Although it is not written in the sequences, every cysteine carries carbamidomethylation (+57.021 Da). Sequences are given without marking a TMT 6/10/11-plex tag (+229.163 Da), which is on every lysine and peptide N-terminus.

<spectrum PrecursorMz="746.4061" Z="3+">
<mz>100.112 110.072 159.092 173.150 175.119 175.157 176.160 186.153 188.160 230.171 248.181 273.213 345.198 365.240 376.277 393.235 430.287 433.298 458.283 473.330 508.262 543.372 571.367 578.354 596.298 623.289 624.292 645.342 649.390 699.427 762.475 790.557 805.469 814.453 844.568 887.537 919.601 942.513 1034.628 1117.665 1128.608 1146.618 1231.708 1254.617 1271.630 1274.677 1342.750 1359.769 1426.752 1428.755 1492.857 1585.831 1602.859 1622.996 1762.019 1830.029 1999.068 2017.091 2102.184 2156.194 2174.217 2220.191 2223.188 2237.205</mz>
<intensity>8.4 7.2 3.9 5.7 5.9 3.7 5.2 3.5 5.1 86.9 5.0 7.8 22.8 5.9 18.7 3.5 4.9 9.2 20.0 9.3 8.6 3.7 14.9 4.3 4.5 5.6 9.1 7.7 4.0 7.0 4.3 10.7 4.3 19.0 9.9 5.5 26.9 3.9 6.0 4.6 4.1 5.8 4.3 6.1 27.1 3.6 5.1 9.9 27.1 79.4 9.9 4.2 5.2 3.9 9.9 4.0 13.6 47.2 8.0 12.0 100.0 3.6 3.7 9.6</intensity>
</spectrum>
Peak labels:
376.28	y1 +K
433.30	y2 +G
790.56	y3 +K
919.60	y4 +E
1034.63	y5 +D
345.20	b1 +D
458.28	b2 +L
571.37	b3 +I
699.43	b4 +Q
814.45	b5 +D
942.51	b6 +Q
1117.67	y6-CH4SO
1231.71	y7-CH4SO
1359.77	y8-CH4SO
1602.86	y10-CH4SO
1254.62	b9-CH4SO
430.29	a2
543.37	a3
2237.21	p
230.17	whole tag
Peptide matches:
#1 DLIQDQNM[Oxidation]DEKGK | very high, 99%
Mods: oxidation on M8 | Elemental formula: C86[13C]12H164N21[15N]3O32S | Share of listed intensity explained: 36% | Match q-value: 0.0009 | Protein match: Pinin (PNN, Q9H307) | Precursor neutral mass: 2236.196 Da

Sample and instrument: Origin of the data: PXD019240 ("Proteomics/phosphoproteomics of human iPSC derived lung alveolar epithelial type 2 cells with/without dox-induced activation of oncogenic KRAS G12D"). The sample comes from Homo sapiens. Digestion protease: trypsin. Acquisition instrument: Q Exactive HF-X. Processing: isotope clusters collapsed and converted to charge 1; other peaks left as measured.